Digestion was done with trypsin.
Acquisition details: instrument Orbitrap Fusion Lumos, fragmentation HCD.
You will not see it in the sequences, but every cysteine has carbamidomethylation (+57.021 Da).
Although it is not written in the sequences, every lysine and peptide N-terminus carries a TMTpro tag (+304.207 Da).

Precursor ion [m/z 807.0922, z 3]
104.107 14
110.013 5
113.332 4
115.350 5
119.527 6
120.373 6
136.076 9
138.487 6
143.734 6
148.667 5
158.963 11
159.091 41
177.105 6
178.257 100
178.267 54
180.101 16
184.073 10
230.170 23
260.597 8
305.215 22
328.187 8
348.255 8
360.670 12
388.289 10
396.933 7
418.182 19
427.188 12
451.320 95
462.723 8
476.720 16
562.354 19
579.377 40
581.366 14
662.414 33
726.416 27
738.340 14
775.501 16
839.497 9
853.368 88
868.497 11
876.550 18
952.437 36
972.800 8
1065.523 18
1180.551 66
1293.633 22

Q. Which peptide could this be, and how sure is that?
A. DCGTDVLDLWTLM[+15.9949]QK
Confidence: secure

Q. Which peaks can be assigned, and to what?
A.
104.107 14 ?
110.013 5 ?
113.332 4 ?
115.350 5 ?
119.527 6 ?
120.373 6 ?
136.076 9 ?
138.487 6 ?
143.734 6 ?
148.667 5 ?
158.963 11 ?
159.091 41 imm(W)
177.105 6 ?
178.257 100 ?
178.267 54 ?
180.101 16 ?
184.073 10 ?
230.170 23 ?
260.597 8 ?
305.215 22 tag ion
328.187 8 internal DVL
348.255 8 ?
360.670 12 ?
388.289 10 ?
396.933 7 ?
418.182 19 ?
427.188 12 ?
451.320 95 y1
462.723 8 ?
476.720 16 ?
562.354 19 y2-17
579.377 40 y2
581.366 14 ?
662.414 33 y3-64
726.416 27 y3
738.340 14 b4
775.501 16 y4-64
839.497 9 y4
853.368 88 b5
868.497 11 ?
876.550 18 y5-64
952.437 36 b6
972.800 8 ?
1065.523 18 b7
1180.551 66 b8
1293.633 22 b9

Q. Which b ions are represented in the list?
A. b4, b5, b6, b7, b8 and b9.

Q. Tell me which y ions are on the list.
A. y1, y2, y3 and y4.

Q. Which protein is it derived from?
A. Isoamyl acetate-hydrolyzing esterase 1 homolog (Iah1, Q9DB29), residues 172 to 186.

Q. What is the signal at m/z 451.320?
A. m/z 451.320 is identified as y1, representing the last residue (K), charge 1+.